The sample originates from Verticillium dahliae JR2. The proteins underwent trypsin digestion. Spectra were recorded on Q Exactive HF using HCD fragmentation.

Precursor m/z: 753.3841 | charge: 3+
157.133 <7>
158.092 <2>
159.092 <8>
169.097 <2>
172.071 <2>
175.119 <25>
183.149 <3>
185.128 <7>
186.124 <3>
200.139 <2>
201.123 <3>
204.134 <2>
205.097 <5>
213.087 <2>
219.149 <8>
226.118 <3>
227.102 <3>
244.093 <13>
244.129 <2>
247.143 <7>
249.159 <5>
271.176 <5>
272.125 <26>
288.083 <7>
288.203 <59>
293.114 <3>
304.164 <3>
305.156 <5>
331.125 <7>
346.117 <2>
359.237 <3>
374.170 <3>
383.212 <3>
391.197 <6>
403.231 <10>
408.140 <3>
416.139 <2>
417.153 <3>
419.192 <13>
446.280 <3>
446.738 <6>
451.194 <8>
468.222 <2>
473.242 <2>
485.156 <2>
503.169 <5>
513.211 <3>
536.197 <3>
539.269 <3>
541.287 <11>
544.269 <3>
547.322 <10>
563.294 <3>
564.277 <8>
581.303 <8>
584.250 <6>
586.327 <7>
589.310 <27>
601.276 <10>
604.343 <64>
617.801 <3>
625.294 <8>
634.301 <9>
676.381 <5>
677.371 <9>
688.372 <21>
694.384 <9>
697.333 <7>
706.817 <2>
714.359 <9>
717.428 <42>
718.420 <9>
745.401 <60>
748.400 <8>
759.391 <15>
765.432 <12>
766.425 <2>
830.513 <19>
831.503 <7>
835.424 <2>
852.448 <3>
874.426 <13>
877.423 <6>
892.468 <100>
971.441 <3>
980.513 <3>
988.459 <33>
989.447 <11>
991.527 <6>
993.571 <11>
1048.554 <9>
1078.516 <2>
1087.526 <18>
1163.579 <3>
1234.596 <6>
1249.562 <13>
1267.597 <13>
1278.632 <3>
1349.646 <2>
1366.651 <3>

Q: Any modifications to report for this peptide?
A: No reportable modification.

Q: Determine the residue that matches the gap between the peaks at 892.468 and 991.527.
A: A difference of 99.059 is observed; it matches valine (V), residue mass 99.068.

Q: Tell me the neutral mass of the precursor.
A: 2257.130 Da, from (m/z − 1.00728) × 3.

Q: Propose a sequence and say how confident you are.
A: QTTHLLASGADDGVFGVWDLR
Chance of being right: 99%

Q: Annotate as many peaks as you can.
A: 157.133 = internal LA-CO, 158.092 = y1-NH3, 159.092 = imm(W), 175.119 = y1, 185.128 = internal LA, 205.097 = internal FG, 213.087 = b2-NH3, 219.149 = internal VF-CO, 244.093 = internal GAD, 247.143 = internal VF, 271.176 = y2-NH3, 272.125 = internal DGV, 288.083 = internal DDG, 288.203 = y2, 304.164 = internal GVF, 331.125 = internal SGAD, 383.212 = b7++, 403.231 = y3, 419.192 = internal DGVF, 446.738 = y7++, 451.194 = b4-NH3, 468.222 = b4, 539.269 = b11-H2O++, 563.294 = b5-H2O, 564.277 = b5-NH3, 581.303 = b5, 589.310 = y4, 625.294 = b13-H2O++, 634.301 = b13++, 676.381 = b6-H2O, 677.371 = b6-NH3, 688.372 = y5, 694.384 = b6, 745.401 = y6, 748.400 = b7-NH3, 765.432 = b7, 835.424 = b17++, 852.448 = b8, 892.468 = y7, 980.513 = b10, 991.527 = y8, 1048.554 = y9, 1078.516 = b11-NH3, 1163.579 = y10, 1249.562 = b13-H2O, 1267.597 = b13, 1278.632 = y11, 1349.646 = y12, 1366.651 = b14

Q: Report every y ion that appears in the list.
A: y1, y2, y3, y4, y5, y6, y7, y8, y9, y10, y11 and y12.

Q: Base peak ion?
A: m/z 892.468 = y7; the last 7 residues (FGVWDLR), charge 1+.

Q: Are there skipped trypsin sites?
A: Zero missed sites.